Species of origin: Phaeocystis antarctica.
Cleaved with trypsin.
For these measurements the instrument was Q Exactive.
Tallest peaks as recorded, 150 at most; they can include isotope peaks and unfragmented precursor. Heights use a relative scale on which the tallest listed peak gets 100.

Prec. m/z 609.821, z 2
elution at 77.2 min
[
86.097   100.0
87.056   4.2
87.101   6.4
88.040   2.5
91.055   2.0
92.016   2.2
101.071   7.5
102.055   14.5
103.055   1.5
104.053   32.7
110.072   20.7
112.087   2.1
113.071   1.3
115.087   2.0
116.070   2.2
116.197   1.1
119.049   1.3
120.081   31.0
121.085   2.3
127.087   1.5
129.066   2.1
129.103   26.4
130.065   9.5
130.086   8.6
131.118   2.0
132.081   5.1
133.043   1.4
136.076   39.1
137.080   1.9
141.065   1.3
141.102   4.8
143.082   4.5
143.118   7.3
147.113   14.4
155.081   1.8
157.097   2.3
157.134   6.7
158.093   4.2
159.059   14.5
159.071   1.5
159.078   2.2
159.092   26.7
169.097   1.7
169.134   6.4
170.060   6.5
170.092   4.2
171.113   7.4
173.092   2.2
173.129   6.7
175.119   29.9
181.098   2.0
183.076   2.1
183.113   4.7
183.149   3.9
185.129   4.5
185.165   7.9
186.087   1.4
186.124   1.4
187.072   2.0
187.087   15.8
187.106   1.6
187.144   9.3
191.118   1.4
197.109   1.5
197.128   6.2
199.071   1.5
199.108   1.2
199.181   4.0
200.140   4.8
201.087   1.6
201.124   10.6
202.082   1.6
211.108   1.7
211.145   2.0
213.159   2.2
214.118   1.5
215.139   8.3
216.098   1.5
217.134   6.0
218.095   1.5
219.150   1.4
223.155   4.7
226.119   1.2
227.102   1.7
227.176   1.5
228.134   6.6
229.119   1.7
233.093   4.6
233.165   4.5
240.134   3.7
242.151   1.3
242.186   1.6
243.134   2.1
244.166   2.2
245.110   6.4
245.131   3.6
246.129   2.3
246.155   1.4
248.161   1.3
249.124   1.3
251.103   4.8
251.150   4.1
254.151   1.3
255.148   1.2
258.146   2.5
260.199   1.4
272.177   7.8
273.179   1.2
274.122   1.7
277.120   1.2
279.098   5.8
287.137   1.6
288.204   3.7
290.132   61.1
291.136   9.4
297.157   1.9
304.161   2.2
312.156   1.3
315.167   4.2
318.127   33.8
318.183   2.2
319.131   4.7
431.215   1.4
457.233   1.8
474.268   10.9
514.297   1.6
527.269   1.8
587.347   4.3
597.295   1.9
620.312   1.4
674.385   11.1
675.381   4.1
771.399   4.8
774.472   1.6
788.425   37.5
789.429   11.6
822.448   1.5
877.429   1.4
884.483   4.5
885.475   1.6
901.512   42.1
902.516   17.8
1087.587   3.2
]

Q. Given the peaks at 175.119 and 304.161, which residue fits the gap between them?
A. Subtraction gives 129.042, which matches the residue mass of glutamate (E) (129.043).

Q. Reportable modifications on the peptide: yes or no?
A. No, none.

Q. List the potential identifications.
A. MWINSLGIER, probability 0.99

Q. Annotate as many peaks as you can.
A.
y1 175.119
y2 304.161
y4 474.268
y5 587.347
y6 674.385
y7 788.425
y8 901.512
y9 1087.587
b2 318.127
b3 431.215
y1-NH3 158.093
y2-NH3 287.137
y7-NH3 771.399
y8-NH3 884.483
a2 290.132
int LG-CO 143.118
int LG 171.113
int SL-CO 173.129
int SL-H2O 183.113
int IN-CO 200.140
int SL 201.124
int NS 202.082
int IE-CO 215.139
int IN 228.134
int SLG-H2O 240.134
int IE 243.134
int SLG 258.146
int INS-H2O 297.157
int INS 315.167
immonium L/I 86.097
immonium N 87.056
immonium E 102.055
immonium M 104.053
immonium R-NH3 112.087
immonium W 159.092
immonium L/I M+1 87.101
a2 M+1 291.136
b2 M+1 319.131
y7 M+1 789.429
y8 M+1 902.516

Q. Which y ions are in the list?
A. y1, y2, y4, y5, y6, y7, y8 and y9.

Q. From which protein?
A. Calponin-homology (CH) domain-containing protein (PANT1444_LOCUS2998, A0A7S0E3S0), residues 214 to 223; it is shared, with other genes numbering 1.

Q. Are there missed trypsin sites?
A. No.

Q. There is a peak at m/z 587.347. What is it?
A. Peak at m/z 587.347, assigned y5: the last 5 residues (LGIER), charge 1+.